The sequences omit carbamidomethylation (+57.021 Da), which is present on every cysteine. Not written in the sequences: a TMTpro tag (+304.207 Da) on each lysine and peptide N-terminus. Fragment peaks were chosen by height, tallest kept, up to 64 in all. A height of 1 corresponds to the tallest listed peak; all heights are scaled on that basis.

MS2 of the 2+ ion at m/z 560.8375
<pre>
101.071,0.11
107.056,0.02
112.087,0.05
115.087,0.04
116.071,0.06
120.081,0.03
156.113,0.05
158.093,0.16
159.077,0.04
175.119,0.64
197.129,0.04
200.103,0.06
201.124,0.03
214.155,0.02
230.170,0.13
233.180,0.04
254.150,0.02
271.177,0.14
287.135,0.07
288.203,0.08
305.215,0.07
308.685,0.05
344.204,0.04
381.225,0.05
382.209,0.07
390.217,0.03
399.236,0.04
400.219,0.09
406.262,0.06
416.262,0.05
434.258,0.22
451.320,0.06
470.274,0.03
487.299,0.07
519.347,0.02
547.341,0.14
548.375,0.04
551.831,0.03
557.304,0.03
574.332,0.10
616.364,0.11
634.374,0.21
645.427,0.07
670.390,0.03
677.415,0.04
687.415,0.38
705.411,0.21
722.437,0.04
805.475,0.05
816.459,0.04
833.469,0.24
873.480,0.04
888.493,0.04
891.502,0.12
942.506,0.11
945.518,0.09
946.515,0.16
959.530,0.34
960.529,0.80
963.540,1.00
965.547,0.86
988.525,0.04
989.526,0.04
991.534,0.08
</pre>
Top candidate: EISAQIR [fair]; or ELSAQIR [speculative]
Assigned peaks, assuming the first:
* 175.119 = y1+
* 288.203 = y2+
* 416.262 = y3+
* 487.299 = y4+
* 574.332 = y5+
* 687.415 = y6+
* 434.258 = b1+
* 547.341 = b2+
* 634.374 = b3+
* 705.411 = b4+
* 833.469 = b5+
* 158.093 = y1-NH3+
* 271.177 = y2-NH3+
* 399.236 = y3-NH3+
* 470.274 = y4-NH3+
* 557.304 = y5-NH3+
* 670.390 = y6-NH3+
* 616.364 = b3-H2O+
* 406.262 = a1+
* 519.347 = a2+
* 677.415 = a4+
* 805.475 = a5+
* 551.831 = precursor-H2O++
* 287.135 = internal-SAQ
* 400.219 = internal-ISAQ
* 101.071 = Q immonium
* 112.087 = R-NH3 immonium
* 305.215 = tag ion

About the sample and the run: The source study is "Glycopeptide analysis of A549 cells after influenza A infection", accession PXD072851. Protease for the digest: trypsin. The data were collected using HCD fragmentation.